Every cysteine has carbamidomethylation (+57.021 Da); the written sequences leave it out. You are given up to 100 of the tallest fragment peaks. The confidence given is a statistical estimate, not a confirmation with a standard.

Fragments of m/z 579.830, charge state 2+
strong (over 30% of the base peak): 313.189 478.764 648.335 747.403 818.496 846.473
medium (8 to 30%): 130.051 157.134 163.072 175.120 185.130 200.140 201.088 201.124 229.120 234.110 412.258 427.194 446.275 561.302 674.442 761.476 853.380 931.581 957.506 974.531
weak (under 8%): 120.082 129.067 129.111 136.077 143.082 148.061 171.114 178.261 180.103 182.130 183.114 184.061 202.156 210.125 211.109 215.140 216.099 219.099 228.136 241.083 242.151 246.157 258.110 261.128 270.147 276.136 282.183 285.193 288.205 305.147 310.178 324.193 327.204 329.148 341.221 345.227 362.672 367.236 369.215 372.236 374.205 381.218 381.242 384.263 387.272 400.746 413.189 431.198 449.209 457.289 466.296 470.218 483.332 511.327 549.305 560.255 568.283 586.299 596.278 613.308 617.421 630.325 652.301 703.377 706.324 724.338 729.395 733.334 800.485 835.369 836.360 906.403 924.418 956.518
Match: ALQVVSDTVAR 0.99
Modified residues: none | Monoisotopic mass: 1157.6404 Da | Matched intensity: 60% | Cleavages seen: 9 of 10 | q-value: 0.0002 | Protein: Small ribosomal subunit protein uS2 (rpsB, Q2K8Y7) | Location: 55-65 | Precursor neutral mass: 1157.645 Da | Order not shown by the fragments: A1-L2
Ion assignments:
175.120,y1
246.157,y2
345.227,y3
446.275,y4
561.302,y5
648.335,y6
747.403,y7
374.205,y7++
846.473,y8
974.531,y9
185.130,b2
313.189,b3
412.258,b4
511.327,b5
630.325,y6-H2O
729.395,y7-H2O
956.518,y9-H2O
957.506,y9-NH3
478.764,y9-H2O++
157.134,a2
285.193,a3
384.263,a4
483.332,a5
171.114,internal VA
183.114,internal TV-H2O
200.140,internal QV-CO
201.124,internal TV
228.136,internal QV
242.151,internal LQ
327.204,internal QVV
341.221,internal LQV

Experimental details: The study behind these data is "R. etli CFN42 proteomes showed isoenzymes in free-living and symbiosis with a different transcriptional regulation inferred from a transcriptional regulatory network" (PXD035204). The sample was obtained from Rhizobium etli CFN 42. Sample conditions: strain: CFN42; material: bacteroids from root nodules; setting: symbiosis with Phaseolus vulgaris; time: 18 days post-inoculation. The protease here was trypsin. Measured on LTQ (HCD).